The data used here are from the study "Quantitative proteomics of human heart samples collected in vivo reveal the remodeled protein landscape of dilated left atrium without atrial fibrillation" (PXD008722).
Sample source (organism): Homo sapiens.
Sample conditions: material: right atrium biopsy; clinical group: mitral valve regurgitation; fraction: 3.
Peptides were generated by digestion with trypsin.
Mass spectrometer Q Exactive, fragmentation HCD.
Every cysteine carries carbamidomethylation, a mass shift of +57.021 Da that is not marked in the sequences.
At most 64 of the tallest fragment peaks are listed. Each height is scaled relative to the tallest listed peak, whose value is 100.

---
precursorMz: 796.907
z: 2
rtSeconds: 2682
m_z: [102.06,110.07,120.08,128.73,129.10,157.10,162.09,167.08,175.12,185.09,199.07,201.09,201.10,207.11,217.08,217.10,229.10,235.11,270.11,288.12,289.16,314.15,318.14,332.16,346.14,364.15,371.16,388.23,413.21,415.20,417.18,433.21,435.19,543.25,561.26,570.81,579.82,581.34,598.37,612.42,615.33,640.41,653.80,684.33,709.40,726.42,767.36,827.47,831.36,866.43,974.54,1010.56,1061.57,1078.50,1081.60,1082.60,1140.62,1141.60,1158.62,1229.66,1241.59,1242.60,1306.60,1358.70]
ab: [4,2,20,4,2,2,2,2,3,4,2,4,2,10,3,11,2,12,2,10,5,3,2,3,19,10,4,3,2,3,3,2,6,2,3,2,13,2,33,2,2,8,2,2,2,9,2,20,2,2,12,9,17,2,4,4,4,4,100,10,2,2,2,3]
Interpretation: FSEAPSFTQPLVNR (99%)
PTMs: none
Cleavages seen: 11 of 13
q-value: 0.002
Protein: Myosin-binding protein C, cardiac-type (MYBPC3, Q14896)
Protein positions: 1177-1190
Cleavage: one end was not made by the enzyme
Residues whose order the peaks leave open: F1-S2, P10-L11
Peak annotations: 175.12: y1, 289.16: y2, 388.23: y3, 598.37: y5, 726.42: y6, 827.47: y7, 974.54: y8, 1061.57: y9, 1158.62: y10, 579.82: y10^2, 1229.66: y11, 615.33: y11^2, 1358.70: y12, 235.11: b2, 364.15: b3, 435.19: b4, 581.34: y5-NH3, 709.40: y6-NH3, 1140.62: y10-H2O, 1141.60: y10-NH3, 570.81: y10-H2O^2, 217.10: b2-H2O, 346.14: b3-H2O, 417.18: b4-H2O, 207.11: a2, 157.10: int. PS-CO, 167.08: int. PS-H2O, 185.09: int. PS, 199.07: int. SE-H2O, 201.09: int. EA, 217.08: int. SE, 270.11: int. SEA-H2O, 288.12: int. SEA, 314.15: int. PSF-H2O, 332.16: int. PSF, 433.21: int. PSFT, 561.26: int. PSFTQ, 102.06: Imm-E, 120.08: Imm-F